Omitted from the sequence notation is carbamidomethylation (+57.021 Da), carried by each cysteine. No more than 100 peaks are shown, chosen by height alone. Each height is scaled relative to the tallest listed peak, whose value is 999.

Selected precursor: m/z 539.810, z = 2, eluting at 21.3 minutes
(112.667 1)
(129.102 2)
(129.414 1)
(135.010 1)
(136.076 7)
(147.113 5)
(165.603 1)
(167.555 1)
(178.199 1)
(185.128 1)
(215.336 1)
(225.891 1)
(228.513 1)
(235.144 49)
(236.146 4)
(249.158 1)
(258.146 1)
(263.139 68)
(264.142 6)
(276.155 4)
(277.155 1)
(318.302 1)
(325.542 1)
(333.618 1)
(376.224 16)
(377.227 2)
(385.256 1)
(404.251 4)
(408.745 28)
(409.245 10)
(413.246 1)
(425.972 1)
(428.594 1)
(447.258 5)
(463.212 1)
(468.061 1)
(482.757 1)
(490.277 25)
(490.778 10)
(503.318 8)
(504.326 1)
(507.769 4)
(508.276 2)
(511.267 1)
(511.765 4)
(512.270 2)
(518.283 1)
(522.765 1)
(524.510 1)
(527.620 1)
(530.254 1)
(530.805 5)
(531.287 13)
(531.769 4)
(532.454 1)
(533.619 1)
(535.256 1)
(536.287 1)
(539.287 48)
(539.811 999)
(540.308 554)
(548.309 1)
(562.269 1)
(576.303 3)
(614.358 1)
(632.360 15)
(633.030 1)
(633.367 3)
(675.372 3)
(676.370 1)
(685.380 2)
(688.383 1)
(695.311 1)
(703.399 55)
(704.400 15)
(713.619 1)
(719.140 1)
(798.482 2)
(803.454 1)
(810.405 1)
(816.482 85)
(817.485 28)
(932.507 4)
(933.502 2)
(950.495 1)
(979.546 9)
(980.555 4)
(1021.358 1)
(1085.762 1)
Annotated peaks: 147.113 is y1; 276.155 is y2; 404.251 is y3; 503.318 is y4; 632.360 is y5; 703.399 is y6; 816.482 is y7; 408.745 is y7^2; 979.546 is y8; 490.277 is y8^2; 263.139 is b2; 376.224 is b3; 447.258 is b4; 576.303 is b5; 675.372 is b6; 932.507 is b8; 129.102 is y1-H2O; 258.146 is y2-H2O; 235.144 is a2; 548.309 is a5; 530.805 is prec-H2O^2; 539.811 is prec^2; 185.128 is int(IA); 249.158 is int(YI-CO); 277.155 is int(YI); 136.076 is imm Y; 236.146 is a2 isotope; 264.142 is b2 isotope; 377.227 is b3 isotope; 409.245 is y7^2 isotope; 490.778 is y8^2 isotope; 504.326 is y4 isotope; 540.308 is prec^2 isotope; 633.367 is y5 isotope; 676.370 is b6 isotope; 704.400 is y6 isotope; 817.485 is y7 isotope; 933.502 is b8 isotope; 980.555 is y8 isotope
Ranked matches:
1. VYIAEVKEK | 99%
Mods: none; Calculated mass: 1077.6070 Da; Matched intensity: 95%; Residues the ladder does not order: none

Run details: The sample: run type: standard. Fragment ions were generated by HCD. These are synthetic peptides, not a digest.